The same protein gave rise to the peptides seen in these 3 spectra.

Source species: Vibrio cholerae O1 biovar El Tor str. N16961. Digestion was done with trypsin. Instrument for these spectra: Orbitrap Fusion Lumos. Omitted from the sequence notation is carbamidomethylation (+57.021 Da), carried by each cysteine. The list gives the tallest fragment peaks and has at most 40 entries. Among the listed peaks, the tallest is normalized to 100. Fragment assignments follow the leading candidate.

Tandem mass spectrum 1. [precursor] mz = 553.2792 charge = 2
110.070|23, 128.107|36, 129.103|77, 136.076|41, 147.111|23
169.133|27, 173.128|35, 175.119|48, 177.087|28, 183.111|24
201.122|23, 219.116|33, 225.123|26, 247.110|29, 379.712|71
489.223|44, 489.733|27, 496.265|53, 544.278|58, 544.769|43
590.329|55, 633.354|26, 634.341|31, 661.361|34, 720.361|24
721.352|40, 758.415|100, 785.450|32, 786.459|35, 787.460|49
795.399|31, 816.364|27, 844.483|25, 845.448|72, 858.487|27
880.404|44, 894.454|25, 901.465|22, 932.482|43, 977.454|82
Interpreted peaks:
- 977.454: y8
- 544.278: p-H2O++
- 175.119: y1
- 880.404: y7
- 489.223: y8++
- 544.769: p-NH3++
- 720.361: y6
Proposed peptide: KPCATELMR [near certain]

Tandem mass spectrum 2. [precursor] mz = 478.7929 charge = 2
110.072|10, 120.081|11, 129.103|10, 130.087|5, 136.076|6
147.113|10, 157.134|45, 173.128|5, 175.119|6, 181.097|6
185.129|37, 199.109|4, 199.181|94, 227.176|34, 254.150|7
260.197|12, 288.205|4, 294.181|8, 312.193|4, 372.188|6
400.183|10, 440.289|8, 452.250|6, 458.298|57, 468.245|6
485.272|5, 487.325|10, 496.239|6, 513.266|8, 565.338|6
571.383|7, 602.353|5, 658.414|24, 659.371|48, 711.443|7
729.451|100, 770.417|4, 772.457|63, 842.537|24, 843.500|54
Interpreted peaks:
- 772.457: y7
- 843.500: y8
- 659.371: y6
- 157.134: a2
- 185.129: b2
- 260.197: y2
- 400.183: internal IGDN
- 147.113: y1
- 129.103: y1-H2O
- 487.325: y4
- 452.250: b5-H2O
- 130.087: y1-NH3
- 602.353: y5
Proposed peptide: IAIGDNLLK [near certain]
Likely interfering peptide: ILASLPTIK (2+, m/z 478.31): b2 227.176, y4 458.298, y5 571.383, y6 658.414, y7 729.451, y8 842.537

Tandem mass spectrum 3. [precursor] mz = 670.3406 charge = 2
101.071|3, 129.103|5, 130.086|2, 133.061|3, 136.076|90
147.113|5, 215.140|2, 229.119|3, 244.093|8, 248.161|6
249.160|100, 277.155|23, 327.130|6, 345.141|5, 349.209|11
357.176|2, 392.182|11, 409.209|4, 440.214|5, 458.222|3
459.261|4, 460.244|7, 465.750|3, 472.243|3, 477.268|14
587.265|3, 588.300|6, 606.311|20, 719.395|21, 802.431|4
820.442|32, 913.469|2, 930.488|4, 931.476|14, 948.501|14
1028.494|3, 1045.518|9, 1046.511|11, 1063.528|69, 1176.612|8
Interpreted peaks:
- 249.160: a2
- 136.076: immonium Y
- 1063.528: y9
- 820.442: y7
- 277.155: b2
- 719.395: y6
- 606.311: y5
- 931.476: y8-NH3
- 948.501: y8
- 477.268: y4
- 392.182: b3
- 349.209: y3
- 1046.511: y9-NH3
- 1045.518: y9-H2O
- 1176.612: y10
- 244.093: internal DQ
- 460.244: y4-NH3
- 248.161: y2
- 588.300: y5-H2O
- 327.130: internal DQT-H2O
- 129.103: y1-H2O
- 147.113: y1
- 345.141: internal DQT
- 930.488: y8-H2O
- 459.261: y4-H2O
- 802.431: y7-H2O
- 229.119: internal LD
- 472.243: internal QTLE
- 465.750: y8-H2O++
- 101.071: immonium Q
- 458.222: internal LDQT
- 357.176: internal LDQ
- 215.140: internal TL
- 130.086: y1-NH3
Proposed peptide: YLDQTLEQTTK [near certain]

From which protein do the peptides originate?
Phospholipid/glycerol acyltransferase domain-containing protein (VC_A0921, Q9KL28).

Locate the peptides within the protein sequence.
YLDQTLEQTTK (84-94), IAIGDNLLK (140-148), KPCATELMR (149-157).

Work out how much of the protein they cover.
Coverage by residue: 29 of 372 (8%).